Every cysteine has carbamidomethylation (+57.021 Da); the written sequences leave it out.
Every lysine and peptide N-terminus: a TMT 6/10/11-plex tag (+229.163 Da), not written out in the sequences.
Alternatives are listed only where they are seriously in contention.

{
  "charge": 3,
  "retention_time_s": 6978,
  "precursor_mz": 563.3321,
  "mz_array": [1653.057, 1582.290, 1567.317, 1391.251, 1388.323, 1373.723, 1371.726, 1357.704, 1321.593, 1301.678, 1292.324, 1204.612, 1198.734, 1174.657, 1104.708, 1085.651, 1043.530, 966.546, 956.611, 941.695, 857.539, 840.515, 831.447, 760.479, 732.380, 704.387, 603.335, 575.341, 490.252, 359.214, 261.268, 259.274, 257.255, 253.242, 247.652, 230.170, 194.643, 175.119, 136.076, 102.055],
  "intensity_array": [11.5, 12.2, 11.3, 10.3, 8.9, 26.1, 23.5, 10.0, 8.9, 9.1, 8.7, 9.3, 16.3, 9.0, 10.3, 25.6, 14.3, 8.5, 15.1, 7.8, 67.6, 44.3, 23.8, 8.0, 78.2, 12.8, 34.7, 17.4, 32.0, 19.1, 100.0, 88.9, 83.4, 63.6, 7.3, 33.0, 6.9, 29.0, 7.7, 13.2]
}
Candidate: EMLEVPDKIR
Est. probability: 99%
Mods: only the fixed ones
Formula: C69[13C]8H132N16[15N]2O21S
Theoretical neutral mass: 1686.9744 Da
Precursor error: +0.0 ppm
Matched intensity: 46%
Protein: Collagen, type VI, alpha (MGAL_10B022863, A0A8B6H779)
Position in protein: 2436-2445
Protein's organism: Mytilus galloprovincialis
Explained peaks: 175.119 is y1, 857.539 is y5, 956.611 is y6, 1085.651 is y7, 1198.734 is y8, 359.214 is b1, 490.252 is b2, 603.335 is b3, 732.380 is b4, 831.447 is b5, 1043.530 is b7, 840.515 is y5-NH3, 575.341 is a3, 704.387 is a4, 102.055 is immonium E, 230.170 is whole tag

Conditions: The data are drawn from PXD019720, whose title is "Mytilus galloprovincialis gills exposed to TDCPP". Sample origin: Mytilus galloprovincialis. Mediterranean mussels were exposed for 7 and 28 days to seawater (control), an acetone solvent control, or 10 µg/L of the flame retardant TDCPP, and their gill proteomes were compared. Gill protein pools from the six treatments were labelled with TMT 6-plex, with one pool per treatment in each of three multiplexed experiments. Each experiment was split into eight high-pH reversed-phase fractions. Enzymatic digestion was performed using trypsin. The experiment used LTQ Orbitrap Elite as its mass spectrometer.